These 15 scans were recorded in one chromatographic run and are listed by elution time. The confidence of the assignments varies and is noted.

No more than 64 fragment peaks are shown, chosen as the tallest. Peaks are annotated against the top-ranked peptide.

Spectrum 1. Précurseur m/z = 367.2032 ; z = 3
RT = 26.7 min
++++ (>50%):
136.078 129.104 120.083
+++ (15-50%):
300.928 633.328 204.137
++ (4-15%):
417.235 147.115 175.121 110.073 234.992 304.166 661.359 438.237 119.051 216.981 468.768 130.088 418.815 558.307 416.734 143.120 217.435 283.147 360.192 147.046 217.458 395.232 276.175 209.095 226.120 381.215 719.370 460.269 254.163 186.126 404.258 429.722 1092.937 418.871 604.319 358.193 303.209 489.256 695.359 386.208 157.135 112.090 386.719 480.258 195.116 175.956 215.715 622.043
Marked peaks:
147.115 → y_1 +K
204.137 → y_2 +G
303.209 → y_3 +V
404.258 → y_4 +T
661.359 → y_6 +EQ
395.232 → y_7^2 +K
468.768 → y_8^2 +F
129.104 → y_1-18
130.088 → y_1-17
186.126 → y_2-18
386.719 → y_7-17^2
283.147 → a_2
386.208 → internal KEQ
120.083 → immonium F
136.078 → immonium Y
Candidate peptides:
#1 YFKEQTVGK: 0.99
Elemental formula: C51H78N12O15; Calculated monoisotopic mass: 1098.5710 Da; Explained intensity: 51%; Backbone bonds with an ion: 7 of 8

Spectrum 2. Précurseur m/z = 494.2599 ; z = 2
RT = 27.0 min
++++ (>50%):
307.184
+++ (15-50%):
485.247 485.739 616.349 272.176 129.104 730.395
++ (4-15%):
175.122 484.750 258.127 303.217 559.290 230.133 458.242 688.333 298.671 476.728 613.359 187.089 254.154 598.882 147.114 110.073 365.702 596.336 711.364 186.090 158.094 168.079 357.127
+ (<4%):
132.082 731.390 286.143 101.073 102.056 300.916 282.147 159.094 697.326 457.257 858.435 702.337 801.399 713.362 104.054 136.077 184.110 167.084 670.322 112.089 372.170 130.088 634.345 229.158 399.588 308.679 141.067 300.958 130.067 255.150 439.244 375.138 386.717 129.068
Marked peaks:
175.122 → y_1 +R
303.217 → y_2 +K
616.349 → y_5 +PTD
308.679 → y_5^2
730.395 → y_6 +N
365.702 → y_6^2
258.127 → b_2 +AW
372.170 → b_3 +N
158.094 → y_1-17
713.362 → y_6-17
230.133 → a_2
485.739 → p-17^2
112.089 → immonium R-17
159.094 → immonium W
Candidate peptides:
#1 AWNPTDKR: 0.45

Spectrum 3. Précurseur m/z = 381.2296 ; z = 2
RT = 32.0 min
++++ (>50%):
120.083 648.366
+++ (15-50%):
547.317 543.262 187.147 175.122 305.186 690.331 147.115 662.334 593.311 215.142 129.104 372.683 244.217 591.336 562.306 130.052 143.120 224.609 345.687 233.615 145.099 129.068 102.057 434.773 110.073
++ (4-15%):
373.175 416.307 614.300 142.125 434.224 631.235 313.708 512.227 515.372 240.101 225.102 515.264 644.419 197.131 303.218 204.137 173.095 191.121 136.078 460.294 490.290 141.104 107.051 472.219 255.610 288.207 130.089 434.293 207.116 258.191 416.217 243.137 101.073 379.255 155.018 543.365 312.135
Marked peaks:
147.115 → y_1 +K
204.137 → y_2 +G
305.186 → y_3 +T
547.317 → y_5 +LE
648.366 → y_6 +T
215.142 → b_2 +IT
129.104 → y_1-18
130.089 → y_1-17
416.217 → y_4-18
197.131 → b_2-18
187.147 → a_2
102.057 → immonium E
Candidate peptides:
#1 ITLETGK: 0.95
Elemental formula: C33H60N8O12; Calculated monoisotopic mass: 760.4331 Da; Explained intensity: 27%; Backbone bonds with an ion: 5 of 6

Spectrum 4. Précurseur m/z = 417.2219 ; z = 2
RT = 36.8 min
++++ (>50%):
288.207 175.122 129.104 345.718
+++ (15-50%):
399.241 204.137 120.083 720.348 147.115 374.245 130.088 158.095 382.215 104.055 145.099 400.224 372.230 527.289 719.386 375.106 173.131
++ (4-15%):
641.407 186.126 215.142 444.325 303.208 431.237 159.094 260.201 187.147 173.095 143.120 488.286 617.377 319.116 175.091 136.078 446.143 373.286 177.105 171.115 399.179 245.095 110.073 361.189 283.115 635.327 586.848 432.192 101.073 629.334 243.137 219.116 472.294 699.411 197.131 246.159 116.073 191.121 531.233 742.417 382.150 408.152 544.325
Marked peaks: nothing assigned
Candidate peptides: unknown

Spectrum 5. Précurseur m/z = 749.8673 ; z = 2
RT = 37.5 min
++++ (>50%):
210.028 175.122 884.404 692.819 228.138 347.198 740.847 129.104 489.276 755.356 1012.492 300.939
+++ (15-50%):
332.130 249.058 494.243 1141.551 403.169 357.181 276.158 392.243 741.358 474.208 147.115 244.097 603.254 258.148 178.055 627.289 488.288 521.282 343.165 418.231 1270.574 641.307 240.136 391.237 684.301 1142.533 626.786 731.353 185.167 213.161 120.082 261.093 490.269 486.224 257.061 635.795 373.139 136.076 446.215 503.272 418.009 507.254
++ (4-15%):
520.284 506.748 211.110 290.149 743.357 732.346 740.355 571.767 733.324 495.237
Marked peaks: nothing assigned
Candidate peptides: not identified

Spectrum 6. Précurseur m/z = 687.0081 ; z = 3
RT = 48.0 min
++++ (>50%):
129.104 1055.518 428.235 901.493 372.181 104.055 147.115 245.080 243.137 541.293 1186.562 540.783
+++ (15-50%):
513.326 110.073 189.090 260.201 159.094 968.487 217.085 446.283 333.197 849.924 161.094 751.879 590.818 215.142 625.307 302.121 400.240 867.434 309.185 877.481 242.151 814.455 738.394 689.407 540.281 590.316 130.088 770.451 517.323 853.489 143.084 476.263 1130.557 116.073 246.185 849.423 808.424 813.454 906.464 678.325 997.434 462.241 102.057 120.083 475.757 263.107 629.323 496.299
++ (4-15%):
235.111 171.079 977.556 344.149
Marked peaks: nothing assigned
Candidate peptides: none found

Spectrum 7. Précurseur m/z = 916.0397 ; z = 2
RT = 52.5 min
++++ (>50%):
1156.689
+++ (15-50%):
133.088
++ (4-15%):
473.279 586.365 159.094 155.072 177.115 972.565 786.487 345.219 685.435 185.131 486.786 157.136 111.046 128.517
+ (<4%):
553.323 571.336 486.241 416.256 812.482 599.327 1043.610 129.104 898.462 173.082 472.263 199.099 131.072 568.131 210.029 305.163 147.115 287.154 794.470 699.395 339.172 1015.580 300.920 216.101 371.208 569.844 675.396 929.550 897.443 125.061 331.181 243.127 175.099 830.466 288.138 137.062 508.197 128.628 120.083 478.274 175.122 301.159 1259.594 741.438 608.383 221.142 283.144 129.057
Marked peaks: nothing assigned
Candidate peptides: no confident match

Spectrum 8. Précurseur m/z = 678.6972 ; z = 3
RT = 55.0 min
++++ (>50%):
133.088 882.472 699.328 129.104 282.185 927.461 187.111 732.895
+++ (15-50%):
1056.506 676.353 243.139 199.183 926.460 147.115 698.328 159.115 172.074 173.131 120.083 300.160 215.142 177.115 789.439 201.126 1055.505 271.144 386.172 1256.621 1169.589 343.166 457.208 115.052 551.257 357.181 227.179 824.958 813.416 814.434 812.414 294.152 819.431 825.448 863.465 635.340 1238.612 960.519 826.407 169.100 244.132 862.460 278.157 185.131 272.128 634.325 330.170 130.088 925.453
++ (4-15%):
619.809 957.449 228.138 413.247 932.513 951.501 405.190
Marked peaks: nothing assigned
Candidate peptides: unknown

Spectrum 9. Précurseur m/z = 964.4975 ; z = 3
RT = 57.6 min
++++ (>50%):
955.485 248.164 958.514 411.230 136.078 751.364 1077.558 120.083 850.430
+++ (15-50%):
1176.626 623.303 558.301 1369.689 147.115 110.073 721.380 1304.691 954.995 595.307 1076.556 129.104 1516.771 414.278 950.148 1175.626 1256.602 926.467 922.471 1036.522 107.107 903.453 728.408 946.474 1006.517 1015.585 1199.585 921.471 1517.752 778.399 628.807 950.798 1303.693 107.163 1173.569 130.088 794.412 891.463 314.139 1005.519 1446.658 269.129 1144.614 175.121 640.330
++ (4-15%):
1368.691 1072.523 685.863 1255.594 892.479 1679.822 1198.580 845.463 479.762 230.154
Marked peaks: nothing assigned
Candidate peptides: unassigned

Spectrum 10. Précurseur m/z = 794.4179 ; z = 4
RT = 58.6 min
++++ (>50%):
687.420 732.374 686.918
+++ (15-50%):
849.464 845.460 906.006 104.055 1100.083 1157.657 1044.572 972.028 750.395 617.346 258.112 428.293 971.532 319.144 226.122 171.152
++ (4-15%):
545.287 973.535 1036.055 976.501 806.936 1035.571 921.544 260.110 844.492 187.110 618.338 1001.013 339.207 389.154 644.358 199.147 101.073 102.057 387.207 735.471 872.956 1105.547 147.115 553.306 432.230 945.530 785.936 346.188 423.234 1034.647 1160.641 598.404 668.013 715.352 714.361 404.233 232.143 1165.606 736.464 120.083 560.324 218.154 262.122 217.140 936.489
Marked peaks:
232.143 → y_2 +GR
346.188 → y_3 +N
560.324 → y_5 +TI
617.346 → y_6 +G
732.374 → y_7 +D
845.460 → y_8 +I
423.234 → y_8^2
976.501 → y_9 +M
1105.547 → y_10 +E
199.147 → b_2 +VV
849.464 → b_15^2
906.006 → b_16^2 +I
971.532 → b_17^2 +M
1100.083 → b_19^2 +QE
1165.606 → b_20^2 +M
714.361 → y_7-18
715.352 → y_7-17
171.152 → a_2
389.154 → internal MQE
101.073 → immonium Q
102.057 → immonium E
104.055 → immonium M
972.028 → b_17^2 M+1
Candidate peptides:
#1 VVPIVHNRPIEDVNDIMQEMIDGTINGR: 0.90
Elemental formula: C135H224N40O44S2; Calculated monoisotopic mass: 3173.5962 Da; Explained intensity: 44%; Backbone bonds with an ion: 12 of 27
Likely co-fragmented peptide: DVPQLIWHGLPLAK (2+, m/z 793.97): y_1 147.115, y_2 218.154, y_4 428.293, b_5 553.306, y_6 598.404, y_8 921.544

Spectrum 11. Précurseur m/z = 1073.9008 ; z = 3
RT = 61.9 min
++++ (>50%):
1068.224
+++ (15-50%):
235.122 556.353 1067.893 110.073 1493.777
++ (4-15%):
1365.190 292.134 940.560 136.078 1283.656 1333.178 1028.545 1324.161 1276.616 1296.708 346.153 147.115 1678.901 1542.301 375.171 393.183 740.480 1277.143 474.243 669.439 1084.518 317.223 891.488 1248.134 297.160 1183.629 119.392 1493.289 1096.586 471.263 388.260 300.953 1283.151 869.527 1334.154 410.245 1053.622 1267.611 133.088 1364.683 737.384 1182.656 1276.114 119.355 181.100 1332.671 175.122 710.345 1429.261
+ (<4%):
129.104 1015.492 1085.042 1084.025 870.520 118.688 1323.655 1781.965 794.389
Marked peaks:
147.115 → y_1 +K
317.223 → y_3 +GI
388.260 → y_4 +A
556.353 → y_6 +PA
669.439 → y_7 +I
740.480 → y_8 +A
869.527 → y_9 +E
940.560 → y_10 +A
1493.289 → y_27^2
235.122 → b_2 +HP
710.345 → b_12^2
1084.025 → b_18^2
1332.671 → b_23^2
129.104 → y_1-18
346.153 → b_3-18
1267.611 → b_22-17^2
1323.655 → b_23-18^2
1324.161 → b_23-17^2
1067.893 → p-18^3
1068.224 → p-17^3
297.160 → internal PAAG
410.245 → internal PAAGI
110.073 → immonium H
1084.518 → b_18^2 M+1
1333.178 → b_23^2 M+1
1493.777 → y_27^2 M+1
Candidate peptides:
#1 HPETNEVMIRPDELFTQEIAEAIPAAGIK: 0.90
Elemental formula: C142H227N37O46S; Calculated monoisotopic mass: 3218.6282 Da; Explained intensity: 61%; Backbone bonds with an ion: 11 of 28

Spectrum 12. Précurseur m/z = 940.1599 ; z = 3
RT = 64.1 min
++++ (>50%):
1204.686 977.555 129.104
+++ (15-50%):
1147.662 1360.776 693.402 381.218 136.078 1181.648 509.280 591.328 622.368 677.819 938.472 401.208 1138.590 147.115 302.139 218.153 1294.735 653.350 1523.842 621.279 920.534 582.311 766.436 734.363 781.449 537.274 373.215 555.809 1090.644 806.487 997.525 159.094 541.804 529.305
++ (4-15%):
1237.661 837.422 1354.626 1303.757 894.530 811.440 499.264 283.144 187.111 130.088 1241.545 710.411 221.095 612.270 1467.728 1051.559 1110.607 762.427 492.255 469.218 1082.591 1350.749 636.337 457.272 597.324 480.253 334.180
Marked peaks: nothing assigned
Candidate peptides: unknown

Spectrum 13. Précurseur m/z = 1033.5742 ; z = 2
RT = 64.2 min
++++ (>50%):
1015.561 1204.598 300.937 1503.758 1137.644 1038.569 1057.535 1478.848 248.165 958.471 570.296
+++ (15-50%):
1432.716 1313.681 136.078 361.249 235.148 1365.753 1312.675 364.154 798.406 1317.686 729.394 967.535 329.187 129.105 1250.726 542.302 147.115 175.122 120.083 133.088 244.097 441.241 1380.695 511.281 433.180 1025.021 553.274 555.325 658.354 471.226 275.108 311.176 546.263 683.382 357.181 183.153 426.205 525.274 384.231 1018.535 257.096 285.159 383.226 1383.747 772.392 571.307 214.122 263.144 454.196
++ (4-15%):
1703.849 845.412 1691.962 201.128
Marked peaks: nothing assigned
Candidate peptides: no peptide assigned

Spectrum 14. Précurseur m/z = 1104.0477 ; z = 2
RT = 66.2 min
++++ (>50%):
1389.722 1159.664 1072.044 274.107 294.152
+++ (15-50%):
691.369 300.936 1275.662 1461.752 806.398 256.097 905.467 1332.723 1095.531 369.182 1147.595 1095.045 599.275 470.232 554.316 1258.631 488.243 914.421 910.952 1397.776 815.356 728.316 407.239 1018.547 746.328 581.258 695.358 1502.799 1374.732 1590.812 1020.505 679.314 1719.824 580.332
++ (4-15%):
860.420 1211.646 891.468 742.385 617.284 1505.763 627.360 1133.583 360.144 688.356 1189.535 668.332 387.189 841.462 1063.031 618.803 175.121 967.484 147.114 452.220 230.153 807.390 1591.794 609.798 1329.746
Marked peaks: nothing assigned
Candidate peptides: none found

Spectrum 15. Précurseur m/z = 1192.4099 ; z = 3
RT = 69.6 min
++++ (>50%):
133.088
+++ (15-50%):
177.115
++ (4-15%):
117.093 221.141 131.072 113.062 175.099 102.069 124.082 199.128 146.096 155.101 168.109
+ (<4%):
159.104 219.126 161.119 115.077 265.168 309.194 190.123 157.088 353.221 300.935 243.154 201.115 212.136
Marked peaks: nothing assigned
Candidate peptides: no reliable match

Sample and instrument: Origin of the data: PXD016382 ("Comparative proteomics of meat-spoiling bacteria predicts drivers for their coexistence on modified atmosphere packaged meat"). Experimental condition: material: bacterial cells; medium: meat simulation medium; time: exponential growth phase. Digestion protease: trypsin. Recorded with HCD fragmentation (instrument: Q Exactive HF-X).